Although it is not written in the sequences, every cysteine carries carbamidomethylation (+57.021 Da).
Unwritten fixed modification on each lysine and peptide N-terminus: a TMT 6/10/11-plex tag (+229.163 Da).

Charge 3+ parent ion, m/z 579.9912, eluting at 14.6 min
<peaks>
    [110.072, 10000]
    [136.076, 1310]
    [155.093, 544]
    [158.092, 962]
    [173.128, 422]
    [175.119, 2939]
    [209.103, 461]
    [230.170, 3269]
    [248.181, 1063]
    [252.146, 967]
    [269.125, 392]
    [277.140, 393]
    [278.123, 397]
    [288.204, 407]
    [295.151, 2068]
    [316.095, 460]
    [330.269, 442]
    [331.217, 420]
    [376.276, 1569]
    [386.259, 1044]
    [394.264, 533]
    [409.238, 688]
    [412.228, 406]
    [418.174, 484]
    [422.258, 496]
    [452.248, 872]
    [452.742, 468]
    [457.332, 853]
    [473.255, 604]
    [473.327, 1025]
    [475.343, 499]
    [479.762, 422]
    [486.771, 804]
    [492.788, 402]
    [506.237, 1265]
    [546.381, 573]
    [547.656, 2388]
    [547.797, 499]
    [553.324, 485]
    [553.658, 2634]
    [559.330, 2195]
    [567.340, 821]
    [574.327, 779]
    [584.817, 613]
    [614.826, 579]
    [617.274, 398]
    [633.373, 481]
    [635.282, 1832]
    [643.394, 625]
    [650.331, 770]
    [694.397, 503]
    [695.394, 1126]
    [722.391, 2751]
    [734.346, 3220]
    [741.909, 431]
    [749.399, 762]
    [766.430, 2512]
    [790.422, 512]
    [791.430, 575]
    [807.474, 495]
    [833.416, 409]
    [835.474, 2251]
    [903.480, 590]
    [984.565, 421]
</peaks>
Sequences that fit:
  TVEYLHAQGVVHR (firm, 99%)
Theoretical neutral mass: 1736.9525 Da; Explained intensity: 53%; Cleavages seen: 9 of 12; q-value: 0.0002; From protein: Ribosomal protein S6 kinase (RPS6KA3, A0A1D5NWT4); Residues: 526-538; Observed mass: 1736.952 Da; Order not fixed by the main ion series: V2-E3, V10-H12
Assigned peaks: 110.072 [immonium H], 230.170 [whole tag], 175.119 [y1], 722.391 [b4], 766.430 [y7], 835.474 [b5], 559.330 [b3], 295.151 [y2-NH3], 136.076 [immonium Y], 695.394 [y6], 158.092 [y1-NH3], 452.248 [y8(2+)], 567.340 [y5], 486.771 [b6(2+)], 749.399 [y7-NH3], 903.480 [y8], 614.826 [b9(2+)], 694.397 [a4], 807.474 [a5], 209.103 [internal HA], 331.217 [b1]

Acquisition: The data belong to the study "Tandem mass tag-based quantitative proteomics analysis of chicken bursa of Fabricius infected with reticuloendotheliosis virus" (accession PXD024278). In terms of species, the sample is from Gallus gallus. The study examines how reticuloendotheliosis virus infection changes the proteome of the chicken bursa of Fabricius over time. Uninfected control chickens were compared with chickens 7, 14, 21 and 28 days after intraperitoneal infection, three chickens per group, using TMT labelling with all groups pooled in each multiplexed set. Conditions of this sample: strain: specific-pathogen-free chicken; material: bursa of Fabricius; fraction: 5. The digest was prepared with trypsin. Measured on Q Exactive Plus (HCD).